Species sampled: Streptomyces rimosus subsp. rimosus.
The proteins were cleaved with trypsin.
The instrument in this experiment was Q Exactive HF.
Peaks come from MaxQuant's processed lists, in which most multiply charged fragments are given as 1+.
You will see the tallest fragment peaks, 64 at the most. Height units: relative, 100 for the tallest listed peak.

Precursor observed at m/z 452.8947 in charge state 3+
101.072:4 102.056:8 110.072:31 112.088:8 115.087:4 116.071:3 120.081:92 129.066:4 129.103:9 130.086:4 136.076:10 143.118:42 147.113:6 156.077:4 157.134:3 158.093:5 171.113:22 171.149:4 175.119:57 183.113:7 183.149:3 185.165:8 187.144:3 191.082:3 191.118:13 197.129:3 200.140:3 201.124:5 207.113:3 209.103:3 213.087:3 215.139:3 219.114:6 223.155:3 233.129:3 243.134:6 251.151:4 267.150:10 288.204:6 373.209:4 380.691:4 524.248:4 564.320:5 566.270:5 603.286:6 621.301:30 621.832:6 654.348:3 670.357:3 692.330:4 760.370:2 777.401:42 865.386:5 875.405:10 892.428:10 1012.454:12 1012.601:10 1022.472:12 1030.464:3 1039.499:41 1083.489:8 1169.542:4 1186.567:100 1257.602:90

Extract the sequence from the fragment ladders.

Precursor at m/z 452.8947 and 3+, hence neutral mass 1355.662 Da.

y ladder (C-terminus first), start = water + proton (19.018):
y1 175.119: +156.101 = R
y? 524.248: +349.129 = a gap that could be W + Y
y? 621.301: +97.053 = P
y? 777.401: +156.100 = R
y? 892.428: +115.027 = D
y? 1039.499: +147.071 = F
y? 1186.567: +147.068 = F
y? 1257.602: +71.035 = A
MH+ minus the last y ion: 99.07 = V

Together the steps give VAFFDRP<349.129>R, with each open stretch written as its mass.

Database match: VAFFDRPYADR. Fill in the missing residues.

- YAD: calculated 349.127, observed 349.129
Peptide mass: 1355.662 Da (calculated).

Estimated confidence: 99%
Labelled peaks: 175.12 = y1, 524.25 = y4, 621.30 = y5, 777.40 = y6, 892.43 = y7, 1039.50 = y8, 1186.57 = y9, 1257.60 = y10, 171.11 = b2, 158.09 = y1-NH3, 603.29 = y5-H2O, 760.37 = y6-NH3, 380.69 = y6-NH3^2+, 875.41 = y7-NH3, 1022.47 = y8-NH3, 1169.54 = y9-NH3, 143.12 = a2, 191.12 = int(AF-CO), 219.11 = int(AF), 566.27 = int(FFDR), 112.09 = R-NH3 immonium, 120.08 = F immonium, 136.08 = Y immonium